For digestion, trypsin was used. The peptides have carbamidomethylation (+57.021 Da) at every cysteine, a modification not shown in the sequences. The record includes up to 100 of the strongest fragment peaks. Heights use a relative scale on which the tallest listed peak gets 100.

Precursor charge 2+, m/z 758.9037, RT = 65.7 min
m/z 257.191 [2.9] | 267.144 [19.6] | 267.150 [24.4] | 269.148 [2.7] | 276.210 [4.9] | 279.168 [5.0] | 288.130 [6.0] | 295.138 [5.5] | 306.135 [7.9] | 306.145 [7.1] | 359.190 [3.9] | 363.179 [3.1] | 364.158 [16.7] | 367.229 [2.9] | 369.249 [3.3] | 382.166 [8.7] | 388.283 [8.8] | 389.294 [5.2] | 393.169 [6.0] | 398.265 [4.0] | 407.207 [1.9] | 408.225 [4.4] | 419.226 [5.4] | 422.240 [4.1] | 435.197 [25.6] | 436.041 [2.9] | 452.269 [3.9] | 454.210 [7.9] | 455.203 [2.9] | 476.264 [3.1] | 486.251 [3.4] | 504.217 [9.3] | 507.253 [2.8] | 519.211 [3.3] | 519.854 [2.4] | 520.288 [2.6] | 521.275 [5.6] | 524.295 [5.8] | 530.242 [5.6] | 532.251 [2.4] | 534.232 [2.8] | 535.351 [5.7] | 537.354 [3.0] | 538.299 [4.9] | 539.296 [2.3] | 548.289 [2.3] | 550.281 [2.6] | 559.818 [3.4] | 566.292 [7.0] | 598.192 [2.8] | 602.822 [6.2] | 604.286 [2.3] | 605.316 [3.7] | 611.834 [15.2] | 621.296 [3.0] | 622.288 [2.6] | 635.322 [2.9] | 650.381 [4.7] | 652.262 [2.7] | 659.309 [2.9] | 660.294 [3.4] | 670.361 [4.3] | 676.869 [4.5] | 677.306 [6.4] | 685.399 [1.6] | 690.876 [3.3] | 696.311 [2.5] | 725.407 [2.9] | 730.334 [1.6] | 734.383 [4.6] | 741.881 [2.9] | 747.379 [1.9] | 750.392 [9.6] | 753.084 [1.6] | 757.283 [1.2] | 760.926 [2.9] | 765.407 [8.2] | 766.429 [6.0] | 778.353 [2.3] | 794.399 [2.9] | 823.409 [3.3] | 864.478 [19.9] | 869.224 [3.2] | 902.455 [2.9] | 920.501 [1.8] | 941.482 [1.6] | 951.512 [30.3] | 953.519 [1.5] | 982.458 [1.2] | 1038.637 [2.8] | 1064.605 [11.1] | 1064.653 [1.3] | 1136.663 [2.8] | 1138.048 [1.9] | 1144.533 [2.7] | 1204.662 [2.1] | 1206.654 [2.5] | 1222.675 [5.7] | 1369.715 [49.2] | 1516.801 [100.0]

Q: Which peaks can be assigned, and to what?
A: {"a2": 267.150, "b2": 295.138, "FSA internal": 306.145, "SALS internal": 359.190, "b3-H2O": 364.158, "y3": 388.283, "FSAL internal": 419.226, "b4-H2O": 435.197, "y8²⁺": 476.264, "y9-NH3²⁺": 524.295, "y4": 535.351, "a5": 538.299, "b5-H2O": 548.289, "y10-NH3²⁺": 559.818, "b5": 566.292, "y11-H2O²⁺": 602.822, "y11²⁺": 611.834, "b6-H2O": 635.322, "y5": 650.381, "y12-NH3²⁺": 676.869, "b7-H2O": 734.383, "parent-NH3²⁺": 750.392, "y6": 765.407, "y7": 864.478, "y8": 951.512, "b9": 982.458, "y9": 1064.605, "y11-H2O": 1204.662, "y11": 1222.675, "y12": 1369.715, "parent": 1516.801}

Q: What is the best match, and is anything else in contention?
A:
1. FFSALSVDDFIKK: high, 99%